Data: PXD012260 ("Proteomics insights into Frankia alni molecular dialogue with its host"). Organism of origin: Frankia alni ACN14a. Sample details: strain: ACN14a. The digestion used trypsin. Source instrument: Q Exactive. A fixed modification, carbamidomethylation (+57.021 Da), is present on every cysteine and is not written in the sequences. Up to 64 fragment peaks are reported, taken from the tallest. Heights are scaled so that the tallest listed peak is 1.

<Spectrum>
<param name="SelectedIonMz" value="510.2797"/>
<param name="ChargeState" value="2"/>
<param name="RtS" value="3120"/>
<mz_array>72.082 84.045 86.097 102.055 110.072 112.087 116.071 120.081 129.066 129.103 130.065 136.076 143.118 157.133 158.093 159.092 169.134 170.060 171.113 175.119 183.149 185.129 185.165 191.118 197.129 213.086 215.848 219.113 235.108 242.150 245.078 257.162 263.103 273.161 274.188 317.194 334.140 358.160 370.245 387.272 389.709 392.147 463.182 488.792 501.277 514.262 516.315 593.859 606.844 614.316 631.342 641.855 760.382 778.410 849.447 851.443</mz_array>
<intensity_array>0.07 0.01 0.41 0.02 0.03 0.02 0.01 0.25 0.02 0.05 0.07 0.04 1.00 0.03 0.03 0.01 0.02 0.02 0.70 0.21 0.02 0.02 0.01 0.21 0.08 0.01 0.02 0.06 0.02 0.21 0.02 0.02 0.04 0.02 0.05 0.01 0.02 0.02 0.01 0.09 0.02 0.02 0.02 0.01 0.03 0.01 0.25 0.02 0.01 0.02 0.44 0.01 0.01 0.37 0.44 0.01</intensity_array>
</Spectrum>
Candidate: GLAFDELVR (99%)
Mods: none
Chemical formula: C46H74N12O14
Calculated monoisotopic mass: 1018.5447 Da
Error: +0.1 ppm
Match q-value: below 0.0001
Protein match: UDP-N-acetylmuramoylalanine--D-glutamate ligase (murD, Q0RNP3)
Position in protein: 367-375
Stretches of unproven order: G1-L2
Peak assignments: {"V immonium": 72.082, "E-H2O immonium": 84.045, "L/I immonium": 86.097, "E immonium": 102.055, "R-NH3 immonium": 112.087, "F immonium": 120.081, "a2+": 143.118, "int(LA-CO)": 157.133, "y1-NH3+": 158.093, "b2+": 171.113, "y1+": 175.119, "int(LA)": 185.129, "int(AF-CO)": 191.118, "int(AF)": 219.113, "int(FD-CO)": 235.108, "b3+": 242.150, "int(DE)": 245.078, "y2-NH3+": 257.162, "int(FD)": 263.103, "y2+": 274.188, "int(AFD)": 334.140, "int(DEL)": 358.160, "y3-NH3+": 370.245, "y3+": 387.272, "y6++": 389.709, "int(FDE)": 392.147, "int(AFDE)": 463.182, "precursor-H2O++": 501.277, "y4+": 516.315, "y5-NH3+": 614.316, "y5+": 631.342, "y6+": 778.410, "y7+": 849.447}